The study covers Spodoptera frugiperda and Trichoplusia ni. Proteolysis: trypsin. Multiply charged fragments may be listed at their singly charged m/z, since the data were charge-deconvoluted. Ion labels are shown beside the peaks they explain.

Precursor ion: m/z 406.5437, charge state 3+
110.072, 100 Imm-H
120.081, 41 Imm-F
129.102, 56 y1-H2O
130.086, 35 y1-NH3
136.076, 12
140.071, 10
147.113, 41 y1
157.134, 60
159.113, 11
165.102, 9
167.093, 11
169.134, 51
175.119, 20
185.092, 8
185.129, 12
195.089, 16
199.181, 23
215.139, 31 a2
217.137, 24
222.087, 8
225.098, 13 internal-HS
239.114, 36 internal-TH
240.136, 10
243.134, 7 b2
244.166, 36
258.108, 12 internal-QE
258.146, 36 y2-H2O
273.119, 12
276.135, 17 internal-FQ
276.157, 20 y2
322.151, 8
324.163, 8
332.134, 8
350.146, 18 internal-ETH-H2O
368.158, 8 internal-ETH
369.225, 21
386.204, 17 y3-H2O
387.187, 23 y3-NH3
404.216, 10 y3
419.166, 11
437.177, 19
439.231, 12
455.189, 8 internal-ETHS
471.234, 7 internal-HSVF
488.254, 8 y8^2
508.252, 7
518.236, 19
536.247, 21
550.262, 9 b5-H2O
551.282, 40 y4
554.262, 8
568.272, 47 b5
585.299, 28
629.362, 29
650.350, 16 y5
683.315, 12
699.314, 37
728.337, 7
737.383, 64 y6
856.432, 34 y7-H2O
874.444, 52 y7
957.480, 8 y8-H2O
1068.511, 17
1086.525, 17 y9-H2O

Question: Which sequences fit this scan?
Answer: LETHSVFQEK [99%]

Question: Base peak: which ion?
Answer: m/z: 110.072 | Ion: Imm-H | Description: the immonium ion of histidine

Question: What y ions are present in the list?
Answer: y1, y2, y3, y4, y5, y6, y7 and y8.

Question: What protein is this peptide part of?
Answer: Uncharacterized protein LOC118277042 (LOC118277042, A0A9R0EQS6, Spodoptera frugiperda), residues 1089 to 1098 (shared; other genes: 1).

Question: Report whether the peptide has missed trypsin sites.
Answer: None were missed.